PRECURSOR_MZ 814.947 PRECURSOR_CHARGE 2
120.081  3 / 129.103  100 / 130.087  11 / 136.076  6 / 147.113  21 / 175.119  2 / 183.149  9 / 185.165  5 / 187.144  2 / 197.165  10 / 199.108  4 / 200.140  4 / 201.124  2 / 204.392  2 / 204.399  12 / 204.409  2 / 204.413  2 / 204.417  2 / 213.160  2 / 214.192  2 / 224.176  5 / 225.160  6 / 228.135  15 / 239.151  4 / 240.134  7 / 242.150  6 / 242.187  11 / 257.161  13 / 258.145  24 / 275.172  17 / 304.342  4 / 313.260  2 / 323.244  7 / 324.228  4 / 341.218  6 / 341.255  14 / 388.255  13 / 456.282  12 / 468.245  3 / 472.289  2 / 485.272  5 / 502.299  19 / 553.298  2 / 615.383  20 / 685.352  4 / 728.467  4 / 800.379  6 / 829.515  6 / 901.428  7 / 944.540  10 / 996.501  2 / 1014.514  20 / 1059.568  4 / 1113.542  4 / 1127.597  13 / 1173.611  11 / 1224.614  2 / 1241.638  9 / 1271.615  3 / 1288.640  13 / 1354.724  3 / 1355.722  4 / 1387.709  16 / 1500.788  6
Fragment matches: y1 +K = 147.11, y2 +Q = 275.17, y3 +L = 388.26, y4 +N = 502.30, y5 +L = 615.38, y6 +I = 728.47, y7 +T = 829.52, y8 +D = 944.54, y9 +D = 1059.57, y10 +N = 1173.61, y11 +D = 1288.64, y12 +V = 1387.71, y13 +L = 1500.79, b2 +KL = 242.19, b3 +V = 341.26, b4 +D = 456.28, b6 +ND = 685.35, b7 +D = 800.38, b8 +T = 901.43, b9 +I = 1014.51, b10 +L = 1127.60, b11 +N = 1241.64, b12 +L = 1354.72, y1-18 = 129.10, y1-17 = 130.09, y2-18 = 257.16, y2-17 = 258.15, y4-17 = 485.27, y11-17 = 1271.62, b2-18 = 224.18, b2-17 = 225.16, b3-18 = 323.24, b3-17 = 324.23, b5-17 = 553.30, b9-18 = 996.50, b11-17 = 1224.61, a2 = 214.19, a3 = 313.26, internal LV-28 = 185.17, internal LN-28 = 200.14, internal LV = 213.16, internal LN = 228.14, internal LQ = 242.15, internal ILN = 341.22, b12 isotope = 1355.72
Rank 1: KLVDNDDTILNLQK
Assignment confidence: confident
Backbone bonds with an ion: 13 of 13
Observed mass: 1627.879 Da

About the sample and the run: Protein cleavage by trypsin. The data come from Q Exactive.